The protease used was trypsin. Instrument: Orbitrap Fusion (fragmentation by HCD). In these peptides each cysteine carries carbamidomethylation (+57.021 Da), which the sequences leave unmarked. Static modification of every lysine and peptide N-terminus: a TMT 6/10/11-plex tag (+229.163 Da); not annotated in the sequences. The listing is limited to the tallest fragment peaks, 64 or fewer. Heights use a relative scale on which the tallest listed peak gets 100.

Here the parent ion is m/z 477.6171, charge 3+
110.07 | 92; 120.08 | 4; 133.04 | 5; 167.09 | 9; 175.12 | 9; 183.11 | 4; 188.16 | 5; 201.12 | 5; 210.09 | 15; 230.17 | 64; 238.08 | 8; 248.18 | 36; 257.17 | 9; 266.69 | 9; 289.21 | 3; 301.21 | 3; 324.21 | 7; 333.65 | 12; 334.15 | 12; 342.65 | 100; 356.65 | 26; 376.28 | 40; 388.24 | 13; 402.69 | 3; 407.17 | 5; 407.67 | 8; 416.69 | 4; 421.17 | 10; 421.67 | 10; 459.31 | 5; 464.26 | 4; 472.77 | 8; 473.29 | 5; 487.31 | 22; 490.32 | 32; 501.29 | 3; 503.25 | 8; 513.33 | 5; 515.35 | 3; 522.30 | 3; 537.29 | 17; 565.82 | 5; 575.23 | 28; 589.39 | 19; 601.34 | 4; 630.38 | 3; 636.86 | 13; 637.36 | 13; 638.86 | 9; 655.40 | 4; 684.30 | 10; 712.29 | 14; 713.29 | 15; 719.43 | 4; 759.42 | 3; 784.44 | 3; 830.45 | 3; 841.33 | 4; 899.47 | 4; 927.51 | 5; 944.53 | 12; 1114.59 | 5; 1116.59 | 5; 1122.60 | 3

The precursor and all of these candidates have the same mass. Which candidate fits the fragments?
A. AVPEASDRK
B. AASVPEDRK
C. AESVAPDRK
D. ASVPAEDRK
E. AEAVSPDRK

D, namely ASVPAEDRK. Ion matches (b and y): 7 for A, 8 for B, 7 for C, 13 for D and 8 for E.

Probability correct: 99%
Labelled peaks: intact tag = 230.17 | y(2) 2+ = 266.69 | b(1) = 301.21 | y(3) 2+ = 324.21 | y(1) = 376.28 | b(2) = 388.24 | a(3) = 459.31 | y(6)-NH3 2+ = 464.26 | y(6) 2+ = 472.77 | b(3) = 487.31 | y(2)-NH3 = 515.35 | y(7) 2+ = 522.30 | y(8) 2+ = 565.82 | y(3)-NH3 = 630.38 | b(5) = 655.40 | y(4)-NH3 = 759.42 | b(6) = 784.44 | y(5)-NH3 = 830.45 | b(7) = 899.47 | y(6)-NH3 = 927.51 | y(6) = 944.53